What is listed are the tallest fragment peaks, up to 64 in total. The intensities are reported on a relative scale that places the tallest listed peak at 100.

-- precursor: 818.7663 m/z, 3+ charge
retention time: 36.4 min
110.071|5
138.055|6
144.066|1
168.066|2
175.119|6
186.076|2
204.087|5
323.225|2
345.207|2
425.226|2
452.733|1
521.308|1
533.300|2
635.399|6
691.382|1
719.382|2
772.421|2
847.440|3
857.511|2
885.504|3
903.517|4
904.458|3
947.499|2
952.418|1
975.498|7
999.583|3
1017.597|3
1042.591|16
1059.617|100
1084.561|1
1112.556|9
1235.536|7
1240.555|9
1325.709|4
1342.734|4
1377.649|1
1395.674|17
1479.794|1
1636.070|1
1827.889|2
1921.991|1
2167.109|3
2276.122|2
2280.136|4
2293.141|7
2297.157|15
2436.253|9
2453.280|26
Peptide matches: {"(+304.21)-NNWQGAHPADPGNRPHLIR": 0.99}
Modified residues: a TMTpro tag on the N-terminus | Chemical formula: C101[13C]7H165N35[15N]2O29 | Calculated mass: 2453.2749 Da | Error: +0.9 ppm | Matched intensity: 60% | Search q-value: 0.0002 | Protein match: Myelin basic protein (Mbp, A0A8L2QCS8) | Measured neutral mass: 2453.277 Da
Peak identities: 175.12 = y1, 635.40 = y5, 1059.62 = y9, 1342.73 = y12, 1479.79 = y13, 1921.99 = y17, 533.30 = b2, 719.38 = b3, 847.44 = b4, 904.46 = b5, 975.50 = b6, 1112.56 = b7, 1395.67 = b10, 1042.59 = y9-NH3, 1325.71 = y12-NH3, 691.38 = a3, 947.50 = a6, 1084.56 = a7, 425.23 = int(PGNR), 110.07 = immonium H

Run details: The sample was prepared from Rattus norvegicus. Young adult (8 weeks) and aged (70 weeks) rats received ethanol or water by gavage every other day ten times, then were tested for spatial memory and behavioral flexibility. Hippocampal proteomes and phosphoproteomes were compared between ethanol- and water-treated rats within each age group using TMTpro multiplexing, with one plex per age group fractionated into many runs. Sample conditions: material: hippocampus; time: young adult (8 weeks old at start); tmt mix: ethanol gavage and water gavage rats; fraction: 2. Protease for the digest: trypsin. Instrument: Q Exactive HF.